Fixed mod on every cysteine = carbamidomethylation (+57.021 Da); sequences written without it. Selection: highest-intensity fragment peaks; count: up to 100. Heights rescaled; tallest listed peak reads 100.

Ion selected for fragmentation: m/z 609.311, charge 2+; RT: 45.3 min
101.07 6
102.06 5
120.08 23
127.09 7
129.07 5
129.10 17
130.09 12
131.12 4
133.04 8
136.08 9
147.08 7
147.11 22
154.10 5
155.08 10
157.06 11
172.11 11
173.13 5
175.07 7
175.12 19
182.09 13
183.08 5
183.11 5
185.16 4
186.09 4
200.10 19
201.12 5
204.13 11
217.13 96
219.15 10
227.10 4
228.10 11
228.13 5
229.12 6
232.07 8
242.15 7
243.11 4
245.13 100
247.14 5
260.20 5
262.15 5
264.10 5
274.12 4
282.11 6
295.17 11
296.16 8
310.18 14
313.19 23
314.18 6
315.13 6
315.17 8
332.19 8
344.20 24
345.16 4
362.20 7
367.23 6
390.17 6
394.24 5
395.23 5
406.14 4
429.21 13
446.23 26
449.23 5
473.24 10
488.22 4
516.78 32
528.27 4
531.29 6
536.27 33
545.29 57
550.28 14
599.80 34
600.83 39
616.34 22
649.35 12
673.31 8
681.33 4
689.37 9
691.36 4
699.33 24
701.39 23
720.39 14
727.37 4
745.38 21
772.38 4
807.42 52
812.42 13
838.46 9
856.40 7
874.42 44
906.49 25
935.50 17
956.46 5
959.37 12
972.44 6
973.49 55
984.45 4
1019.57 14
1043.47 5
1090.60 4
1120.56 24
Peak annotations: 245.13 [b2]; 217.13 [a2]; 973.49 [y9]; 874.42 [y8]; 446.23 [y4]; 344.20 [b3]; 1120.56 [y10]; 120.08 [immonium F]; 147.11 [y1]; 616.34 [y6]; 745.38 [y7]; 129.10 [y1-H2O]; 429.21 [y4-NH3]; 130.09 [y1-NH3]; 204.13 [y2]; 219.15 [int(FV-CO)]; 473.24 [b4]; 673.31 [b6]; 332.19 [y3]; 315.17 [y3-NH3]; 229.12 [int(VE)]; 101.07 [immonium Q]; 314.18 [y3-H2O]; 956.46 [y9-NH3]; 247.14 [int(FV)]; 201.12 [int(VE-CO)]; 102.06 [immonium E]; 772.38 [b7]; 243.11 [int(NQ)]; 727.37 [y7-H2O]; 528.27 [y5-NH3]; 186.09 [int(QG)]
Suggested sequence: PFVEEAVNQGK
Conf.: 0.99
Modifications: none
Calculated mass: 1216.6088 Da
Share of listed intensity explained: 43%
Neutral mass: 1216.607 Da

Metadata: The origin of the sample is Marchantia polymorpha. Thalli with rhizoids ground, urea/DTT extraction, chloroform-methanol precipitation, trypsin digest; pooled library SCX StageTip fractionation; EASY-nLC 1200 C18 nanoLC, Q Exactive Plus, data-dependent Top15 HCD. Experimental condition: run type: fraction series; material: thallus with rhizoids; pooled conditions: Tak-1, Tak-2, Mpfer-1, Mpmri-1; extract: strong cation exchange fractionation; fraction: SCX fraction 5. Cleaved with trypsin. Run on Q Exactive Plus, fragmented with HCD.